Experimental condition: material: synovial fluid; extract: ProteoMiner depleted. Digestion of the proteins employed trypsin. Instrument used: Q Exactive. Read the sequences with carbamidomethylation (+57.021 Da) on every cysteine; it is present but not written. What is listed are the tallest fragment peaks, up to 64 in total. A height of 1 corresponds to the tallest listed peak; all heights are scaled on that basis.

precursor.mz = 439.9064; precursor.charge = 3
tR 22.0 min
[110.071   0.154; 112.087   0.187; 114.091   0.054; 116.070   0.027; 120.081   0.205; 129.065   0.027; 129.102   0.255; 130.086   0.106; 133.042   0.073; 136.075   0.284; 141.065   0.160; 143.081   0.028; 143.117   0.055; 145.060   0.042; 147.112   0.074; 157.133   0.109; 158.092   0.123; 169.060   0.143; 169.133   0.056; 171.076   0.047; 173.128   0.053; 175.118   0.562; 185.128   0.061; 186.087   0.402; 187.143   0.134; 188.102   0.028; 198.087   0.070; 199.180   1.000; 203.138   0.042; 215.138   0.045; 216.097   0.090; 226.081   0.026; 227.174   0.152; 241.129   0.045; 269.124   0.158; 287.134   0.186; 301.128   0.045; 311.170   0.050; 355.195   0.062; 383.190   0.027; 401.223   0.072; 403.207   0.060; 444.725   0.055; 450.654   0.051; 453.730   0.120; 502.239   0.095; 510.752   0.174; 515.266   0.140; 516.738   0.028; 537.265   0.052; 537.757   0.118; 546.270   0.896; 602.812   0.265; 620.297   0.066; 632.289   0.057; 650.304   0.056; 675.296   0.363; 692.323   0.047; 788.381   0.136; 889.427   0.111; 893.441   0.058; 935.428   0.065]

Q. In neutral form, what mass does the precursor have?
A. Evaluating 3 × (m/z − 1.00728) gives 1316.697 Da.

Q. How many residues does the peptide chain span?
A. Residues: 11.

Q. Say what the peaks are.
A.
ion	m/z
y1 +R	175.118
y5	692.323
y6 2+ +L	403.207
y7 2+ +T	453.730
y8 2+ +N	510.752
y9 2+ +A	546.270
y10 2+ +I	602.812
b2 +LI	227.174
y1-NH3	158.092
y3-NH3	401.223
y4-NH3	515.266
y5-NH3	675.296
y6-NH3	788.381
y7-NH3	889.427
y7-H2O 2+	444.725
y8-NH3 2+	502.239
y9-H2O 2+	537.265
y9-NH3 2+	537.757
a2	199.180
int(IA-CO)	157.133
int(IA)	185.128
int(AN)	186.087
int(TL-CO)	187.143
int(NT-CO)	188.102
int(NT-H2O)	198.087
int(TL)	215.138
int(NT)	216.097
int(ANT-H2O)	269.124
int(ANT)	287.134
immonium R-NH3	112.087
immonium C(cam)	133.042

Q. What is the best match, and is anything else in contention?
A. LIANTLCNSRR
Confidence: 99%

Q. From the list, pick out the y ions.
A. y1, y5, y6, y7, y8, y9 and y10.

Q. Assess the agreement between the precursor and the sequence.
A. The error is -0.7 ppm relative to the theoretical m/z of 439.9067.